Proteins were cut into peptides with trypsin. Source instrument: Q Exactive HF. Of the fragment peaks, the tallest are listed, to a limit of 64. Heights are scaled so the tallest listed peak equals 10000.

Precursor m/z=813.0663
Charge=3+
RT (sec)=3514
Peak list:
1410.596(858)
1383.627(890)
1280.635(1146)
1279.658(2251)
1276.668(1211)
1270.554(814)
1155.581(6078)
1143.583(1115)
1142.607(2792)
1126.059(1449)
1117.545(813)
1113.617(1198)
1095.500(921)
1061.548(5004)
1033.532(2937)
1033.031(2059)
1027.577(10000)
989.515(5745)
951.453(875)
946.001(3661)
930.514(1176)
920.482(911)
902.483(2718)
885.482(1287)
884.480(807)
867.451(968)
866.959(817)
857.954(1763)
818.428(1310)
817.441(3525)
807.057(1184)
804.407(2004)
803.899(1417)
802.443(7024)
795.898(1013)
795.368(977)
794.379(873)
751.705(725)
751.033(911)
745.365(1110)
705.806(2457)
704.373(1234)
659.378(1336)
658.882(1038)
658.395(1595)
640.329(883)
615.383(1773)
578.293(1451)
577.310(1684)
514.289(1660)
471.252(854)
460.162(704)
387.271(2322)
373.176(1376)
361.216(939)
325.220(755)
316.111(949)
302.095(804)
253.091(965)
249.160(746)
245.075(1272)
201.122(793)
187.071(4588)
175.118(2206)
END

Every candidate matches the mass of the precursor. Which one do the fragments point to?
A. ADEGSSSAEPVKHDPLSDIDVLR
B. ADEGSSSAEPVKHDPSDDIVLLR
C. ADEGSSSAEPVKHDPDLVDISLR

ADEGSSSAEPVKHDPLSDIDVLR, candidate A.

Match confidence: 99%
Peak labels:
1027.577  y9
802.443  y14++
989.515  y18++
1061.548  y20++
187.071  b2
946.001  y17++
817.441  y7
1033.532  y19++ isotope
1142.607  y10
902.483  y16++
705.806  b14++
387.271  y3
1279.658  y11
175.118  y1
1033.031  y19++
615.383  y5
857.954  y15-H2O++
577.310  int. PVKHD
514.289  y9++
1126.059  y21++
245.075  int. DE
704.373  y12++
807.057  p-H2O+++
930.514  y8
253.091  int. HD
316.111  b3
640.329  y11++
1410.596  b14
866.959  y15++
1117.545  y21-NH3++
302.095  int. DEG
201.122  int. LS
325.220  int. PVK
460.162  b5